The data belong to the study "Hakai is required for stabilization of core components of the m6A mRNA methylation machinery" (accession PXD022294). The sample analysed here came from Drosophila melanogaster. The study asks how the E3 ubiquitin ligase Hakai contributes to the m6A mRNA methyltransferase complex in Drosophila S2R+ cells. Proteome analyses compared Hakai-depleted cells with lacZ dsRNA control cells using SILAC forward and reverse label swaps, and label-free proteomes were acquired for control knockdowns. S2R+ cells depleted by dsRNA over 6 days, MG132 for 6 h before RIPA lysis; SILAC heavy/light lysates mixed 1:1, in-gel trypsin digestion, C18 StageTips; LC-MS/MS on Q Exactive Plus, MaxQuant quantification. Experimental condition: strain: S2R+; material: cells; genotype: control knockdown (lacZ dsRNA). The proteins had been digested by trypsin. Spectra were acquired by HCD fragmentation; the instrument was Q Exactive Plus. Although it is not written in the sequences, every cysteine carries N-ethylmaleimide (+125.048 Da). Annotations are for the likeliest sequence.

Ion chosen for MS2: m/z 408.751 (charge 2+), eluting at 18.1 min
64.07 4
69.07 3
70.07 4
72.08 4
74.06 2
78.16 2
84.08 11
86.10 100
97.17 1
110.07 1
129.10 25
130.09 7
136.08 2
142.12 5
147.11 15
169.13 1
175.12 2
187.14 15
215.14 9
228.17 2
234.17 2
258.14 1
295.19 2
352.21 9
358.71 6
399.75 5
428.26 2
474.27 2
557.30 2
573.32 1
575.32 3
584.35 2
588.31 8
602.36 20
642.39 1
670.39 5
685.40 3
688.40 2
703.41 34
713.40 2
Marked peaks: 147.11 [y1 +K] | 602.36 [y5] | 703.41 [y6 +T] | 352.21 [y6 2+] | 215.14 [b2 +IT] | 428.26 [b4 +GR] | 670.39 [b6 +IE] | 129.10 [y1-H2O] | 130.09 [y1-NH3] | 258.14 [y2-H2O] | 584.35 [y5-H2O] | 685.40 [y6-H2O] | 187.14 [a2] | 642.39 [a6] | 399.75 [precursor-H2O 2+] | 74.06 [immonium T] | 84.08 [immonium K-NH3] | 86.10 [immonium L/I]
Suggested sequence: ITGRIEK
Match probability: 0.75
Could also be: LTGRIEK (confidence 0.20)
Observed mass: 815.487 Da